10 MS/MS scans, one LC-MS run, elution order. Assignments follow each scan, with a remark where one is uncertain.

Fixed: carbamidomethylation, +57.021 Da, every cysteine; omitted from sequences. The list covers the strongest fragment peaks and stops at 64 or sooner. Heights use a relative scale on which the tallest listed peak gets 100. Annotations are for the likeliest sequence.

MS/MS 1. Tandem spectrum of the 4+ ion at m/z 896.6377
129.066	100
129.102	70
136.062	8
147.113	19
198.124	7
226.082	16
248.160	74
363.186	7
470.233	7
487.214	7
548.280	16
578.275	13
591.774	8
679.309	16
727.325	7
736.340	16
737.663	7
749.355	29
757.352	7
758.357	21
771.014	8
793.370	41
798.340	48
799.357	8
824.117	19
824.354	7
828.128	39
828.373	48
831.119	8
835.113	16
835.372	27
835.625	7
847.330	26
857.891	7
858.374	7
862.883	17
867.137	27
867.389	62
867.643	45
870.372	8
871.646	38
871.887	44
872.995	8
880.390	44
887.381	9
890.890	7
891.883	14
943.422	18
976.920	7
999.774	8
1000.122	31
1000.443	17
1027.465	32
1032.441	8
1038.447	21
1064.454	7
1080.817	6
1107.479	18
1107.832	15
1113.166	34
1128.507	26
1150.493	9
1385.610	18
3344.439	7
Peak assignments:
  147.113 y1 +K
  248.160 y2 +T
  363.186 y3 +D
  578.275 y5 +SQ
  679.309 y6 +T
  736.340 y7 +G
  793.370 y8 +G
  880.390 y9 +S
  1027.465 y10 +F
  1128.507 y11 +T
  1385.610 y13 +EQ
  757.352 y14 2+ +K
  943.422 y18 2+
  1064.454 y20 2+ +NQ
  1150.493 y22 2+ +GD
  999.774 y29 3+
  1080.817 y31 3+ +KD
  129.102 y1-H2O
  487.214 b5-H3PO4
  828.373 b17-H3PO4 2+
  871.646 p-H3PO4 4+
  891.883 p-NH3 4+
What it could be: {"S[+79.9663]SSKDSRPSQAAGDNQGDEAKEQTFSGGTSQDTK with an M+2 precursor": "45%", "SS[+79.9663]SKDSRPSQAAGDNQGDEAKEQTFSGGTSQDTK with an M+2 precursor": "15%", "SSS[+79.9663]KDSRPSQAAGDNQGDEAKEQTFSGGTSQDTK with an M+2 precursor": "15%", "SSSKDSRPS[+79.9663]QAAGDNQGDEAKEQTFSGGTSQDTK with an M+2 precursor": "10%", "none of these": "15%"}
The site of the modification is ambiguous.

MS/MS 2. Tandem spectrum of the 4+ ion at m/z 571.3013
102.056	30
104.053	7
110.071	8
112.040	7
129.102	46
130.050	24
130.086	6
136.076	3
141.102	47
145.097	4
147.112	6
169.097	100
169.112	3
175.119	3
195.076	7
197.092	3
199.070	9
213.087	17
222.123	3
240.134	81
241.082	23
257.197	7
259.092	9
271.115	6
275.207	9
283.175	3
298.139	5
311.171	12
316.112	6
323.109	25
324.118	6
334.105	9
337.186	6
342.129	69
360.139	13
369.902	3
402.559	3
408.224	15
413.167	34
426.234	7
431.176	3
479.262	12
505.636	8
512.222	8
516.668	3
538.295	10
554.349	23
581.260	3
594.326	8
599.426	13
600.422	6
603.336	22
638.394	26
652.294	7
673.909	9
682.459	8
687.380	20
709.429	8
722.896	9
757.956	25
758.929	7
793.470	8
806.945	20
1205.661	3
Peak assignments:
  147.112 y1 +K
  275.207 y2 +K
  757.956 y13 2+
  505.636 y13 3+
  259.092 b2 +EE
  129.102 y1-H2O
  130.086 y1-NH3
  257.197 y2-H2O
  241.082 b2-H2O
  102.056 a1
What it could be: {"EELNNS[+79.9663]LKATTQILEELKK with an M+1 precursor": "35%", "EELNNSLKATT[+79.9663]QILEELKK with an M+1 precursor": "10%", "EELNNSLKAT[+79.9663]TQILEELKK with an M+1 precursor": "10%", "none of these": "45%"}
The site of the modification is ambiguous.

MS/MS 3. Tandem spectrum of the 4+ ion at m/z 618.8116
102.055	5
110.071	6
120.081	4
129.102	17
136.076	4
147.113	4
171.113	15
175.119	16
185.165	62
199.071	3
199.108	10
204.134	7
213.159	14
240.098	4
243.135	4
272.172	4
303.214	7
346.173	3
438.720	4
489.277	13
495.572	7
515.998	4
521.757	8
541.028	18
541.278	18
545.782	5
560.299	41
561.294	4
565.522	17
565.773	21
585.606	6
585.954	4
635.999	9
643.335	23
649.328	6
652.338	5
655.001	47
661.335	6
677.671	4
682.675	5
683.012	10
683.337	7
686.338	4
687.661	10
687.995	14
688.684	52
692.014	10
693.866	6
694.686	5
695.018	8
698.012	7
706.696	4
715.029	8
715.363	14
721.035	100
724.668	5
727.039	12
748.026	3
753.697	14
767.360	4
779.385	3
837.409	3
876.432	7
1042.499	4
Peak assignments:
  175.119 y1 +R
  489.277 y4 +NLS
  560.299 y9 2+
  687.661 y17 3+
  753.697 y19 3+ +PT
  565.522 y19 4+
  213.159 b2 +LV
  643.335 y11-H3PO4 2+
  185.165 a2
  102.055 E immonium
  110.071 H immonium
  136.076 Y immonium
  565.773 y19 4+ iso1
  687.995 y17 3+ iso1
What it could be: {"LVPTGPTHREPS[+79.9663]PVRYDNLSR with an M+1 precursor": "70%", "LVPT[+79.9663]GPTHREPSPVRYDNLSR with an M+1 precursor": "5%", "none of these": "25%"}
The site of the modification is ambiguous.

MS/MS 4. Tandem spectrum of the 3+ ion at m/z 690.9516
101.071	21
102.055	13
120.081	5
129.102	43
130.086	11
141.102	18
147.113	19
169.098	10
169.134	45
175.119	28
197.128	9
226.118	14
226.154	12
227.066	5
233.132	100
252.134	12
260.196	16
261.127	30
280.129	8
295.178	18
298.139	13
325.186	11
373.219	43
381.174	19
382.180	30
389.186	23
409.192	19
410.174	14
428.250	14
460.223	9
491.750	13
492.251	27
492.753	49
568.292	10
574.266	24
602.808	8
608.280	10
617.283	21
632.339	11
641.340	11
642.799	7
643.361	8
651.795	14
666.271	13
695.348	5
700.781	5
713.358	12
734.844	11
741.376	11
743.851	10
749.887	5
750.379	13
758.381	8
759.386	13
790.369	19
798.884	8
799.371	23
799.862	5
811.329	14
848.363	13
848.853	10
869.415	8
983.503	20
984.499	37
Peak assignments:
  175.119 y1 +R
  373.219 y3 +PT
  811.329 y7
  666.271 y11 2+
  261.127 b2 +M[+15.9949]L
  389.186 b3 +Q
  460.223 b4 +A
  713.358 y7-H3PO4
  617.283 y11-H3PO4 2+
  700.781 y12-H3PO4 2+
  197.128 b2-CH4SO
  325.186 b3-CH4SO
  233.132 a2
  101.071 Q immonium
What it could be: {"M[+15.9949]LQAIS[+79.9663]PKQS[+79.9663]PSSS[+79.9663]PTR": "65%", "M[+15.9949]LQAIS[+79.9663]PKQS[+79.9663]PS[+79.9663]SSPTR": "15%", "M[+15.9949]LQAIS[+79.9663]PKQS[+79.9663]PSS[+79.9663]SPTR": "15%"}
The site of the modification is ambiguous.

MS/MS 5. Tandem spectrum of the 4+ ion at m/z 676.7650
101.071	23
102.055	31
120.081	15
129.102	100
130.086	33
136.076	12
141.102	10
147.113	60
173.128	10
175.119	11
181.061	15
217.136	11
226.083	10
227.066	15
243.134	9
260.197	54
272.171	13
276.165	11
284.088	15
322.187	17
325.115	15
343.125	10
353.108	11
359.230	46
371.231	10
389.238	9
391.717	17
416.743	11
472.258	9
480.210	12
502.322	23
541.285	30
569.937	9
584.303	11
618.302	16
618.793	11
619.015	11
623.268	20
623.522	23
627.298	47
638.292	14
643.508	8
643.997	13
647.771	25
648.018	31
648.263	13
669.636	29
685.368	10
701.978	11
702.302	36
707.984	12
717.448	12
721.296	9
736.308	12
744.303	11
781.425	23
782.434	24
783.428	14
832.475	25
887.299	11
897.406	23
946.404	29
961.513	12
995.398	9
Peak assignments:
  147.113 y1 +K
  260.197 y2 +L
  389.238 y3 +E
  502.322 y4 +I
  717.448 y6 +SK
  359.230 y6 2+
  832.475 y7 +D
  416.743 y7 2+
  961.513 y8 +E
  129.102 y1-H2O
  130.086 y1-NH3
  371.231 y3-H2O
  472.258 y8-H2O 2+
  226.083 b2-H2O
  227.066 b2-NH3
  284.088 b3-NH3
  101.071 a1
  102.055 E immonium
  136.076 Y immonium
What it could be: {"QN[+0.9840]GSNDSDRY[+79.9663]S[+79.9663]DNEEDSKIELK": "80%", "none of these": "20%"}

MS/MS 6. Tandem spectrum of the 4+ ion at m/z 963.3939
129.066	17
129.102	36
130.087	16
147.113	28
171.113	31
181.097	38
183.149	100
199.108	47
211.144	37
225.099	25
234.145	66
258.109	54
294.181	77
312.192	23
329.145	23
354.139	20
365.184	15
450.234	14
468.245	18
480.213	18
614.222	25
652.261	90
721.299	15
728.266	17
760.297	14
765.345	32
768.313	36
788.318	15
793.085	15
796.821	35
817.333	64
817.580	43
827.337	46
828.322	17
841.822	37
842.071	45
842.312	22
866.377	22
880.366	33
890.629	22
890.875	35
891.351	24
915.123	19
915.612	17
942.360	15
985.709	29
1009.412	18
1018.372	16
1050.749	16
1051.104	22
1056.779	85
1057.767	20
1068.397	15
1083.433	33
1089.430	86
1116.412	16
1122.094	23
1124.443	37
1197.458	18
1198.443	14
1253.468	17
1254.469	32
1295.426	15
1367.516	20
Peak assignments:
  147.113 y1 +K
  234.145 y2 +S
  721.299 y6
  614.222 y15 3+
  1124.443 b30 3+
  129.102 y1-H2O
  130.087 y1-NH3
  828.322 y14-H3PO4 2+
  258.109 b3-H3PO4
  468.245 b5-H3PO4
What it could be: {"SST[+79.9663]PLPTISSSAENTRQNGSNDSDRYS[+79.9663]DNEEDSK with an M+2 precursor": "15%", "SST[+79.9663]PLPTISSSAENTRQNGSNDS[+79.9663]DRYSDNEEDSK with an M+2 precursor": "15%", "SS[+79.9663]TPLPTISSSAENTRQNGSNDSDRYS[+79.9663]DNEEDSK with an M+2 precursor": "10%", "SS[+79.9663]TPLPTISSSAENTRQNGSNDS[+79.9663]DRYSDNEEDSK with an M+2 precursor": "10%", "none of these": "50%"}
The site of the modification is ambiguous.

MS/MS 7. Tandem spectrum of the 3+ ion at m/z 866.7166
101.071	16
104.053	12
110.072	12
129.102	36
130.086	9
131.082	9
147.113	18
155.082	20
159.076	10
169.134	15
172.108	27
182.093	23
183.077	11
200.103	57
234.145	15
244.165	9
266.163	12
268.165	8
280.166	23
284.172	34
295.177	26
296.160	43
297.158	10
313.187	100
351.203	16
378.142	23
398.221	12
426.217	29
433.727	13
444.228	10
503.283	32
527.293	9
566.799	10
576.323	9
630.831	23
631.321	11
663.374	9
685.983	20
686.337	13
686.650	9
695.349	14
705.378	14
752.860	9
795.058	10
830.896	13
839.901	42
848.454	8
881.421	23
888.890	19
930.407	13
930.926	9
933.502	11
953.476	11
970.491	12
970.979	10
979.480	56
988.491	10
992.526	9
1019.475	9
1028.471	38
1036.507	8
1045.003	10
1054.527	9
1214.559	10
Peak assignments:
  147.113 y1 +K
  284.172 y2 +H
  527.293 y4 +KD
  433.727 y8 2+
  953.476 y9 +S
  1054.527 y10 +T
  1214.559 y11 +C
  888.890 y16 2+
  200.103 b2 +QA
  313.187 b3 +L
  444.228 b4 +M
  129.102 y1-H2O
  130.086 y1-NH3
  266.163 y2-H2O
  695.349 y6-NH3
  1036.507 y10-H2O
  839.901 y16-H3PO4 2+
  930.407 y17-H3PO4 2+
  182.093 b2-H2O
  183.077 b2-NH3
  295.177 b3-H2O
  296.160 b3-NH3
  426.217 b4-H2O
  1028.471 b9-H2O
  101.071 a1
  172.108 a2
  155.082 int(PG)
  297.158 int(PQA)
  378.142 int(PVT[+79.9663])
  104.053 M immonium
  110.072 H immonium
What it could be: {"QALMPVT[+79.9663]PQAS[+79.9663]VCTSPGQGKDHK with an M+1 precursor": "98%"}

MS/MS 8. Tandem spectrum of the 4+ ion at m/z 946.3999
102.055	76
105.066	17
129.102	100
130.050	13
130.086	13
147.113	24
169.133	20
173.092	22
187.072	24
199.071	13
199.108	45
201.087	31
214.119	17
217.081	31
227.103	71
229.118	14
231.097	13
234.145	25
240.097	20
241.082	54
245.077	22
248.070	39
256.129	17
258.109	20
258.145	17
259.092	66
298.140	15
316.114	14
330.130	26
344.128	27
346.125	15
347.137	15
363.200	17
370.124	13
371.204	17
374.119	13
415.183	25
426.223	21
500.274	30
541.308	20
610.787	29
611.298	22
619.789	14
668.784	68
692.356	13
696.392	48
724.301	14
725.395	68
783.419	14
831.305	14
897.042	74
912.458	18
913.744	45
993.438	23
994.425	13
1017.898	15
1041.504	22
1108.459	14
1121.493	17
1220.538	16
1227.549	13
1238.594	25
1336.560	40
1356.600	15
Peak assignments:
  147.113 y1 +K
  234.145 y2 +S
  371.204 y3 +H
  541.308 y5 +GL
  725.395 y7 +PS
  363.200 y7 2+
  298.140 y8 3+ +S[+79.9663]
  993.438 y9 +T
  1108.459 y10 +D
  1336.560 y12 +PM
  668.784 y12 2+
  500.274 b4
  696.392 b6 +PV
  783.419 b7 +S
  912.458 b8 +E
  1041.504 b9 +E
  129.102 y1-H2O
  130.086 y1-NH3
  1238.594 y12-H3PO4
  619.789 y12-H3PO4 2+
  724.301 y13-H2O 2+
  1017.898 y18-NH3 2+
  258.145 int(SGL)
  316.114 int(EEG)
  330.130 int(EAE)
  344.128 int(PMD)
  346.125 int(SEE)
  374.119 int(EED)
  102.055 E immonium
What it could be: {"IKEEPVSEEGEEDEEQEAEEEPMDTS[+79.9663]PSGLHSK with an M+2 precursor": "80%", "IKEEPVSEEGEEDEEQEAEEEPMDT[+79.9663]SPSGLHSK with an M+2 precursor": "10%"}
The site of the modification is ambiguous.

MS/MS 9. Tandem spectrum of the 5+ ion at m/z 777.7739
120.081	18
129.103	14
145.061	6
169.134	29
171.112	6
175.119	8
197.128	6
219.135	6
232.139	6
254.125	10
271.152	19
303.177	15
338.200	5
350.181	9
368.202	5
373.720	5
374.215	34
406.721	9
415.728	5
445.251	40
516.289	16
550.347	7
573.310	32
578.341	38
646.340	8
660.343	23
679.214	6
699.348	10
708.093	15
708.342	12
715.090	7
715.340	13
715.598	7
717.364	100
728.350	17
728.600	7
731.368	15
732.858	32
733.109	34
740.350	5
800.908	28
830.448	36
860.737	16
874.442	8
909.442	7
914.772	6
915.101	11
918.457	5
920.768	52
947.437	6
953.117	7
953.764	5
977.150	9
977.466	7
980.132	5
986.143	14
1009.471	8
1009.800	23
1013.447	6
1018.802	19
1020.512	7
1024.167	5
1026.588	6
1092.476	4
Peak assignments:
  175.119 y1 +R
  232.139 y2 +G
  303.177 y3 +A
  374.215 y4 +A
  445.251 y5 +A
  516.289 y6 +A
  573.310 y7 +G
  660.343 y8 +S
  717.364 y9 +G
  830.448 y10 +L
  415.728 y10 2+
  271.152 b2 +NR
  368.202 b3 +P
  578.341 b5 +PL
  338.200 b6 2+ +P
  373.720 b7 2+ +A
  646.340 b13 2+
  800.908 b16 2+ +PPD
  874.442 b17 2+ +F
  1018.802 b28 3+
  699.348 y9-H2O
  350.181 y9-H2O 2+
  406.721 y10-H2O 2+
  254.125 b2-NH3
  909.442 b18-NH3 2+
  550.347 a5
  145.061 int(GS)
  169.134 int(PV-CO)
  171.112 int(LG)
  197.128 int(PV)
  120.081 F immonium
What it could be: {"NRPPLPAGTN[+0.9840]SKGPPDFSS[+79.9663]DEEREPTPVLGSGAAAAGR with an M+1 precursor": "85%", "none of these": "15%"}

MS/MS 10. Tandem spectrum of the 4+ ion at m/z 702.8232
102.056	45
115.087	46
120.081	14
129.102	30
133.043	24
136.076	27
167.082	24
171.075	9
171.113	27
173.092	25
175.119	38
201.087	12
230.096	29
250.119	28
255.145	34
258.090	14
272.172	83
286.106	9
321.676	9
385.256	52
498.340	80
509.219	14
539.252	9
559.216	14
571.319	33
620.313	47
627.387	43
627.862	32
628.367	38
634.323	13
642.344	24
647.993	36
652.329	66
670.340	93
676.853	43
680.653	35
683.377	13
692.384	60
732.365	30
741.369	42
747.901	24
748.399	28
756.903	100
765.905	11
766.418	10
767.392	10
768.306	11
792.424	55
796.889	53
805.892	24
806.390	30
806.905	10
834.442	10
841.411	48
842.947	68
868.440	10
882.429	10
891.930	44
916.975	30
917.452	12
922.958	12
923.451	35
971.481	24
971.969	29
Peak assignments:
  175.119 y1 +R
  272.172 y2 +P
  385.256 y3 +L
  498.340 y4 +L
  627.387 y5 +E
  620.313 y10 2+
  676.853 y11 2+ +L
  741.369 y12 2+ +E
  805.892 y13 2+ +E
  841.411 y14 2+ +A
  891.930 y15 2+ +T
  680.653 y17 3+ +PC
  171.113 b2 +LG
  768.306 b7
  255.145 y2-NH3
  571.319 y10-H3PO4 2+
  627.862 y11-H3PO4 2+
  692.384 y12-H3PO4 2+
  732.365 y12-H2O 2+
  756.903 y13-H3PO4 2+
  796.889 y13-H2O 2+
  792.424 y14-H3PO4 2+
  842.947 y15-H3PO4 2+
  922.958 y16-H3PO4 2+
  971.481 y17-H3PO4 2+
  670.340 b7-H3PO4
  767.392 b8-H3PO4
  173.092 int(TA)
  201.087 int(AE)
  230.096 int(PC-CO)
  258.090 int(PC)
  559.216 int(PCTAE)
  102.056 E immonium
  133.043 C(cam) immonium
  628.367 y11-H3PO4 2+ iso1
  806.390 y13 2+ iso1
What it could be: {"LGTS[+79.9663]ESLPCTAEELSRS[+79.9663]TTELLPR with an M+1 precursor": "20%", "LGTSES[+79.9663]LPCTAEELSRS[+79.9663]TTELLPR with an M+1 precursor": "20%", "LGT[+79.9663]SESLPCTAEELSRS[+79.9663]TTELLPR with an M+1 precursor": "10%", "LGTS[+79.9663]ESLPCTAEELS[+79.9663]RSTTELLPR with an M+1 precursor": "10%", "none of these": "40%"}
The site of the modification is ambiguous.

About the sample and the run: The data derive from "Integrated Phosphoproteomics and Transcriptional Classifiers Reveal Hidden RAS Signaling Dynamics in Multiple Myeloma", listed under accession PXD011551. Material from Homo sapiens was analysed. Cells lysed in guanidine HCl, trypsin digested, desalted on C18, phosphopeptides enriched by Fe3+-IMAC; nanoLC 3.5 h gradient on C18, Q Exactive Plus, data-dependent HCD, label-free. Protein cleavage by trypsin. The fragmentation method was HCD, and the measurements were made on Q Exactive Plus.